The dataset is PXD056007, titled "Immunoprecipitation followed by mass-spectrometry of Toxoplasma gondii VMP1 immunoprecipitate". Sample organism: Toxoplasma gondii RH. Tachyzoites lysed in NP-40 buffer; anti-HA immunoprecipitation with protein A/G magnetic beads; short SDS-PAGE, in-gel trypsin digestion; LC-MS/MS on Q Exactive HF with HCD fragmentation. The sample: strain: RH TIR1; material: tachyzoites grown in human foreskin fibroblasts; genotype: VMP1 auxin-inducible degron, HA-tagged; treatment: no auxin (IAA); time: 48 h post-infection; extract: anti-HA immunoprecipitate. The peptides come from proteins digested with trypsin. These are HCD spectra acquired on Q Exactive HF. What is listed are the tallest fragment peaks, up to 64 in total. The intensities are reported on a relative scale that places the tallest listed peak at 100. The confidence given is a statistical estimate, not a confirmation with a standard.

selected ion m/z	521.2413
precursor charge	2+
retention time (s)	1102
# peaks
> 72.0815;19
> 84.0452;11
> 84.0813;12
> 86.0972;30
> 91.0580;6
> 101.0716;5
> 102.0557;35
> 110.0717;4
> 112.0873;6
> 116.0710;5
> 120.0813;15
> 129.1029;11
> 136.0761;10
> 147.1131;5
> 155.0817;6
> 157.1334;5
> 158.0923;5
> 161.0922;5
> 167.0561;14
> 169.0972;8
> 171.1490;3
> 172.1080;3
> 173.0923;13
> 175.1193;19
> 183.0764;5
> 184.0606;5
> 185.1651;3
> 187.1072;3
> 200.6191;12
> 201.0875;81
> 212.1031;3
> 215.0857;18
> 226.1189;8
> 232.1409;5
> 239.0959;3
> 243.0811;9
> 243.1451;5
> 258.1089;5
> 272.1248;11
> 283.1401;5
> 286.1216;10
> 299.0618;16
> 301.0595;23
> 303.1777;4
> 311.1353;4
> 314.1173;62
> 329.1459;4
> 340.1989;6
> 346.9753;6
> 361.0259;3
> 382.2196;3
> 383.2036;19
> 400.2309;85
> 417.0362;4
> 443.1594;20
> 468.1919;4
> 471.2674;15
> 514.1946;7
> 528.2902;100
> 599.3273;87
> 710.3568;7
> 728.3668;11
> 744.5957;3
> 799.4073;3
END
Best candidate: C[Pyro-carbamidomethyl]VAEAGAPAGR
Certainty: favoured, 75%
Neutral mass: 1040.468 Da
Assigned peaks: 72.0815 imm(V); 84.0452 imm(E-H2O); 102.0557 imm(E); 112.0873 imm(R-NH3); 158.0923 y1-NH3+; 169.0972 int. AP; 173.0923 int. AE-CO; 175.1193 y1+; 183.0764 int. AE-H2O; 201.0875 int. AE; 215.0857 a2+; 226.1189 int. GAP; 232.1409 y2+; 243.0811 b2+; 258.1089 int. EAG; 272.1248 int. AEA; 286.1216 a3+; 303.1777 y3+; 314.1173 b3+; 329.1459 int. AEAG; 382.2196 y4-H2O+; 383.2036 y4-NH3+; 400.2309 y4+; 443.1594 b4+; 471.2674 y5+; 514.1946 b5+; 528.2902 y6+; 599.3273 y7+; 710.3568 y8-H2O+; 728.3668 y8+; 799.4073 y9+